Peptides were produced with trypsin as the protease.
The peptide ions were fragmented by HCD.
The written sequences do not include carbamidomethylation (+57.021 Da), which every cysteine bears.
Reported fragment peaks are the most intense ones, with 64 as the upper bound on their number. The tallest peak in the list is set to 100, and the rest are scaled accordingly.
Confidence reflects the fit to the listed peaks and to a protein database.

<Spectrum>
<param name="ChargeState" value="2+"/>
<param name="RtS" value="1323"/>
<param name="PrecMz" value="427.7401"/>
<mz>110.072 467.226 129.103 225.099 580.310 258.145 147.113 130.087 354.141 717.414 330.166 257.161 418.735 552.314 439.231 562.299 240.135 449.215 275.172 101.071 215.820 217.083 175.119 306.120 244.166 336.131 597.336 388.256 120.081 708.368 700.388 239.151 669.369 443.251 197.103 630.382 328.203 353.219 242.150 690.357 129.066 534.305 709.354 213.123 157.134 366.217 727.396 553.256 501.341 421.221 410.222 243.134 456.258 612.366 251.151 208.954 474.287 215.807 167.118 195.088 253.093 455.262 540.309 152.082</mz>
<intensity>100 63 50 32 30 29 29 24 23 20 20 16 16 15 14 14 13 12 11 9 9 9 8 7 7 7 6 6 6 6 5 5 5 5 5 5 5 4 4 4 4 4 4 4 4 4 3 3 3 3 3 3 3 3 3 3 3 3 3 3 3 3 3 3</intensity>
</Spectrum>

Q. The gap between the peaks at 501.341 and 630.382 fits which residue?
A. A difference of 129.041 is observed; it matches glutamate (E), residue mass 129.043.

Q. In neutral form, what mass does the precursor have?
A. 853.466 Da, which is the difference m/z − 1.00728 multiplied by 2.

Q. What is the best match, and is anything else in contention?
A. HSELLQK
How sure: confident, 99%

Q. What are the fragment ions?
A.
  147.113 y1
  275.172 y2
  388.256 y3
  501.341 y4
  630.382 y5
  717.414 y6
  225.099 b2
  354.141 b3
  467.226 b4
  580.310 b5
  708.368 b6
  129.103 y1-H2O
  130.087 y1-NH3
  257.161 y2-H2O
  258.145 y2-NH3
  612.366 y5-H2O
  700.388 y6-NH3
  336.131 b3-H2O
  449.215 b4-H2O
  562.299 b5-H2O
  690.357 b6-H2O
  197.103 a2
  439.231 a4
  552.314 a5
  418.735 precursor-H2O(2+)
  217.083 internal-SE
  242.150 internal-LQ
  243.134 internal-EL
  330.166 internal-SEL
  443.251 internal-SELL
  101.071 imm. Q
  110.072 imm. H

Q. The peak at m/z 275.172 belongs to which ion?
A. Peak at m/z 275.172, assigned y2: the last 2 residues (QK), charge 1+.

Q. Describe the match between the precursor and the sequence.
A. Computed m/z 427.7402, giving -0.1 ppm error.